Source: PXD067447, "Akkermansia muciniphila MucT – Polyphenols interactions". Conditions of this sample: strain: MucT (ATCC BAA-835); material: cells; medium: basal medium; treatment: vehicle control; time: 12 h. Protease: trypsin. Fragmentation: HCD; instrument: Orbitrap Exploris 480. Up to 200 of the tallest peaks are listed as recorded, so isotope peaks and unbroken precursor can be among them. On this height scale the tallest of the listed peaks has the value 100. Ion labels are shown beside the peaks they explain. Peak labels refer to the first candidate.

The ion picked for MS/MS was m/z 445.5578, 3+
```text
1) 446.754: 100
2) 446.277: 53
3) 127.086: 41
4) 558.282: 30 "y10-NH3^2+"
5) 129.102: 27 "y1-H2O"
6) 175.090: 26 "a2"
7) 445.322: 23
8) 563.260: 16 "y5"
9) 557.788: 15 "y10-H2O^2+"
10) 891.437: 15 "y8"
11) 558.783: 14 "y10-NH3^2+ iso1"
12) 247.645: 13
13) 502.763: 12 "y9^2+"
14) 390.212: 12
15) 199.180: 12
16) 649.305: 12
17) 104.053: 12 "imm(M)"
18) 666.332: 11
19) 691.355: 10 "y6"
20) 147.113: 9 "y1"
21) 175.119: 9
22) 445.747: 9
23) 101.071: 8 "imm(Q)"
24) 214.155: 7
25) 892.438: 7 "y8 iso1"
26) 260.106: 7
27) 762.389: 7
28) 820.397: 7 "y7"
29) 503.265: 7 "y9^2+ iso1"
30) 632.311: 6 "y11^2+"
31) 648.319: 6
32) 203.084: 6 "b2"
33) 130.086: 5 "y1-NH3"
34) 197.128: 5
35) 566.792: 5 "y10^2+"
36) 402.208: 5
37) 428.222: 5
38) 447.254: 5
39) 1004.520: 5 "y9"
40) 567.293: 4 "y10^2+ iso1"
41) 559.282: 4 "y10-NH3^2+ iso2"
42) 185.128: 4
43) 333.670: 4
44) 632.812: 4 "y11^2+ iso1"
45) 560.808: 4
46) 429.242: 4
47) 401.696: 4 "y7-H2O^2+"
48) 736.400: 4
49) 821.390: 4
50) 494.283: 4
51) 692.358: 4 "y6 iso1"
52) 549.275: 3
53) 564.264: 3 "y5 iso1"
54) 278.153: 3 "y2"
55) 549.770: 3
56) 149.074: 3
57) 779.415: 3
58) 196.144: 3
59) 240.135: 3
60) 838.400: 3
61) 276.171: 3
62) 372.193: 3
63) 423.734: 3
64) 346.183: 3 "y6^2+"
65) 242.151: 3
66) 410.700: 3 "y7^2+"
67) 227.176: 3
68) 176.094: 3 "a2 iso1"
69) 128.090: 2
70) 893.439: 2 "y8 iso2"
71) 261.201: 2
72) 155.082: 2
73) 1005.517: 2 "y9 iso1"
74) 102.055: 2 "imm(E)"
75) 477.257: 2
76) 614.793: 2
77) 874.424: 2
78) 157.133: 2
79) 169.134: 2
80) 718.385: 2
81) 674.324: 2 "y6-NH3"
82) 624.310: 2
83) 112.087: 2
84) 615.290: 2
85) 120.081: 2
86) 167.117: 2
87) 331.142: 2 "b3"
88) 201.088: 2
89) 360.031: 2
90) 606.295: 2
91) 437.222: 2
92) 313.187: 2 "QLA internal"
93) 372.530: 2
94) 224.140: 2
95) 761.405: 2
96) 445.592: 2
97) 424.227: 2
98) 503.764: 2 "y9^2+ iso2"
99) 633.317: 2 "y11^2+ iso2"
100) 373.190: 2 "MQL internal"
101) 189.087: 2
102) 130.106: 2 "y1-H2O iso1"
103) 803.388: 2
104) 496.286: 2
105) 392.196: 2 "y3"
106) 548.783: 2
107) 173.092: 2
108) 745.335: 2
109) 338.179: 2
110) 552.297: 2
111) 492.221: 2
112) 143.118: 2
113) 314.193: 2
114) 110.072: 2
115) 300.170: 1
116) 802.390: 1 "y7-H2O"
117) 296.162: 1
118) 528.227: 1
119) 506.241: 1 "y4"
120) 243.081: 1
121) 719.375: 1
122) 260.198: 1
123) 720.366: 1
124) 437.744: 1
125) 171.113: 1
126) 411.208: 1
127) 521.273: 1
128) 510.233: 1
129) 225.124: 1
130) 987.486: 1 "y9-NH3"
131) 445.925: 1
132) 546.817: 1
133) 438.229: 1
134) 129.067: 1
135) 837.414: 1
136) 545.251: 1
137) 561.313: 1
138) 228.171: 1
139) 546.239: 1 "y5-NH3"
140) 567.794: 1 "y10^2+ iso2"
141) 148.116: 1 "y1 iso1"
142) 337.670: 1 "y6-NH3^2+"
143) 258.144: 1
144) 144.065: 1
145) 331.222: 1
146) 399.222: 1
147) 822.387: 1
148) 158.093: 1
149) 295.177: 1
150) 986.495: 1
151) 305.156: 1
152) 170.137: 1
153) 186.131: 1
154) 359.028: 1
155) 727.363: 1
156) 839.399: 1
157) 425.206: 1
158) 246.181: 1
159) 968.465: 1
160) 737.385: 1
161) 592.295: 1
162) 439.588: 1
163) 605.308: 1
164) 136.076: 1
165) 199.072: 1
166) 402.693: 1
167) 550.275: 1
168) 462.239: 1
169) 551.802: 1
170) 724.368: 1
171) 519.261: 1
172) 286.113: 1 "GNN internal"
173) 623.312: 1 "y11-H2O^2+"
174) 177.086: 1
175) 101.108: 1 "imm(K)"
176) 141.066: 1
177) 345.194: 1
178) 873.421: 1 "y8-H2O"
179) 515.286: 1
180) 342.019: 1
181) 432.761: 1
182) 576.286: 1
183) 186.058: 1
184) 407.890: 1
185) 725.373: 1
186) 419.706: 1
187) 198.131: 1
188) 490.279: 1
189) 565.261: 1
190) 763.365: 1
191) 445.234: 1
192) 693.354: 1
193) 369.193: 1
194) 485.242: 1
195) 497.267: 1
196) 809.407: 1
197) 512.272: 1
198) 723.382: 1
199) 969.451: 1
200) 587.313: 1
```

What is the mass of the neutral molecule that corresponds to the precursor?
Neutral mass = 3 × (m/z − 1.00728) = 1333.652 Da.

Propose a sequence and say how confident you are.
{"AMQLAEKGNNMK": "99%"}

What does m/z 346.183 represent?
m/z: 346.183 | Ion: y6^2+ | Description: the last 6 residues (KGNNMK), charge 2+